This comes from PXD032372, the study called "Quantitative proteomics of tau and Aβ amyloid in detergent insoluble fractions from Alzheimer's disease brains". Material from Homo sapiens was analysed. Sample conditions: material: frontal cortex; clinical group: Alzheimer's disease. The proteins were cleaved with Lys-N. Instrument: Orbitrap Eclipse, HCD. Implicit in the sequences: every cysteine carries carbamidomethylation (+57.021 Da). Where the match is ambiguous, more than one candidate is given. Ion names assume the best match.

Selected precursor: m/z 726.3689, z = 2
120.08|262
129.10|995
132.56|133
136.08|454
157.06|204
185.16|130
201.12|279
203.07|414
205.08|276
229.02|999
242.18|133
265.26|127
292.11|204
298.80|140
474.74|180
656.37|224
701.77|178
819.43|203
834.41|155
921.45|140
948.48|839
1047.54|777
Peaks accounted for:
- b8, 948.48
- b9, 1047.54
- immonium Y, 136.08
- SD internal, 203.07
- IS internal, 201.12
- y2, 205.08
- b6, 656.37
- y3, 292.11
- b7, 819.43
Assignment: KQISQAYEVLSDA
Reliability: very high
Theoretical neutral mass: 1450.7304 Da; Precursor mass error: -4.9 ppm; Explained intensity: 49%; Bonds covered: 6 of 12; Stretches of unproven order: K1-A6, D12-A13